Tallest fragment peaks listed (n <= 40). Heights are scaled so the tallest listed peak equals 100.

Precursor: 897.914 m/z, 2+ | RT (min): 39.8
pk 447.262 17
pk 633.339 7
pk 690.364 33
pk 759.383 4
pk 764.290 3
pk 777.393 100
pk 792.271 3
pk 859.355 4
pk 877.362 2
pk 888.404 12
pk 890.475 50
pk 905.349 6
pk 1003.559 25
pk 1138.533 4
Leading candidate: unknown
Observed mass: 1793.813 Da

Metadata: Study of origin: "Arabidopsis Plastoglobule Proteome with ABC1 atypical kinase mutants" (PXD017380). Species sampled: Arabidopsis thaliana. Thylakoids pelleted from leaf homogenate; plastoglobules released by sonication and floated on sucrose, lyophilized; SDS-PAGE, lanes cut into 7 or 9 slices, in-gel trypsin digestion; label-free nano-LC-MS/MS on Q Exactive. Recorded for this sample: strain: Col-0; time: 2.5 weeks growth; medium: soil, 16 hour photoperiod. Protease: trypsin. Measurements were performed with Q Exactive as the instrument.